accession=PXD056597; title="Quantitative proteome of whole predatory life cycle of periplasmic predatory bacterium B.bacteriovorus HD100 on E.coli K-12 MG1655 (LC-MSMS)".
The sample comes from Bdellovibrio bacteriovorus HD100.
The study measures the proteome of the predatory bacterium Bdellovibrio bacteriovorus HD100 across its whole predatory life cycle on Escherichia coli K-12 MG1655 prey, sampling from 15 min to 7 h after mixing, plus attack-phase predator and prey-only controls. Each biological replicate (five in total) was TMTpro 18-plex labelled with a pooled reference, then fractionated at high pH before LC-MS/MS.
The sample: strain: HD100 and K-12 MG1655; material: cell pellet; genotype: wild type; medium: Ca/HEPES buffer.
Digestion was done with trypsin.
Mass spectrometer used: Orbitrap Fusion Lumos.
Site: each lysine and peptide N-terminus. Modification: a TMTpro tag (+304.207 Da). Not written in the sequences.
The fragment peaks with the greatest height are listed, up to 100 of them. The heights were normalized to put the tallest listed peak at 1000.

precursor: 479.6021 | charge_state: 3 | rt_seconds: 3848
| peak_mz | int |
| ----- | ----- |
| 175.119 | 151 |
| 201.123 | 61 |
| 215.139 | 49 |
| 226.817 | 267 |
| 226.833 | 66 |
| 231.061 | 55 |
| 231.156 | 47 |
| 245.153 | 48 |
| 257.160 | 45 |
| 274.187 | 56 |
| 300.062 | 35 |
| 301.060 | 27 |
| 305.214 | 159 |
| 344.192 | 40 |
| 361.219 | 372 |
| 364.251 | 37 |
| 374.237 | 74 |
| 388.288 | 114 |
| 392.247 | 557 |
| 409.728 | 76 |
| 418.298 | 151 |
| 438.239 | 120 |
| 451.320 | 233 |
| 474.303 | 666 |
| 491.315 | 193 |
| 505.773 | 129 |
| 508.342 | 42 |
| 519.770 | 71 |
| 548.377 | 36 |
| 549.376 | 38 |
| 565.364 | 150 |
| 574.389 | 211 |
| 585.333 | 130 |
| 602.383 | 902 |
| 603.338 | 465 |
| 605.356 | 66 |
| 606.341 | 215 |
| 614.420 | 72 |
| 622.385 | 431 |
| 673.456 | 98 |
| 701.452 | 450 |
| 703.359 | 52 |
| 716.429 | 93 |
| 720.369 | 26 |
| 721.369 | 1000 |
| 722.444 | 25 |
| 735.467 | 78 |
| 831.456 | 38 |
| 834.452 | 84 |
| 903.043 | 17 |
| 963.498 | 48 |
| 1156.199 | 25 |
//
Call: SVDDLELSVR
Confidence in the match: 0.99
Could also be: nothing close
Molecular formula: C55[13C]7H106N14[15N]2O22
Precursor error: +0.1 ppm
Share of listed intensity explained: 47%
Bond coverage: 9 of 9
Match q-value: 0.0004
Protein's organism: Bdellovibrio bacteriovorus
Observed mass: 1435.784 Da
Ions assigned: 175.119: y1, 201.123: internal LS, 231.061: internal DD, 257.160: y2-NH3, 274.187: y2, 305.214: intact tag, 344.192: y3-NH3, 361.219: y3, 364.251: a1, 392.247: b1, 474.303: y4, 491.315: b2, 585.333: y5-H2O, 606.341: b3, 703.359: b4-H2O, 716.429: y6, 721.369: b4, 831.456: y7, 834.452: b5, 963.498: b6